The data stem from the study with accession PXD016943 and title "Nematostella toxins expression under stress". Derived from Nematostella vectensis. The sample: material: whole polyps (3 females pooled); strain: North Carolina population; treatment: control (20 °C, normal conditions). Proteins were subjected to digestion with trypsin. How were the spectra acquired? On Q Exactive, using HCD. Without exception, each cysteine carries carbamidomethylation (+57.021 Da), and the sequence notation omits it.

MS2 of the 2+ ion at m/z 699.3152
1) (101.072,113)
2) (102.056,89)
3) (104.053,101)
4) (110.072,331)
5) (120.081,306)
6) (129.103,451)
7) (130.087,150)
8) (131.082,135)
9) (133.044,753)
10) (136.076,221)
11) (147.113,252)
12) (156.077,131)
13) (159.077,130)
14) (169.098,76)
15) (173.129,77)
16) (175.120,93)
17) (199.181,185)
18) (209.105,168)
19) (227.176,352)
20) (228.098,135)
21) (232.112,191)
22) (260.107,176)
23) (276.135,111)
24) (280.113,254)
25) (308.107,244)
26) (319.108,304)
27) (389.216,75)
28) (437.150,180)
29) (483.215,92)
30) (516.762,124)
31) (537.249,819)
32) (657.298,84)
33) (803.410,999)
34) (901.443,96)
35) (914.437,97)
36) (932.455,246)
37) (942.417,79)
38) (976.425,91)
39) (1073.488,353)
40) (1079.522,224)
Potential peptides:
1. SACFEPSNQMVK	90%
Mods: only the fixed ones; Matched intensity: 50%; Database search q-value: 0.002; Species: Nematostella vectensis; Precursor neutral mass: 1396.616 Da; Order not fixed by the main ion series: S1-A2, P6-V11
Marked peaks: y7 at 803.410, Imm-C(cam) at 133.044, y1-18 at 129.103, Imm-F at 120.081, b3 at 319.108, y1 at 147.113, y8 at 932.455, y9 at 1079.522, CFE internal at 437.150, y1-17 at 130.087, a2 at 131.082, b2 at 159.077, Imm-Q at 101.072, Imm-M at 104.053, y8-18 at 914.437, Imm-E at 102.056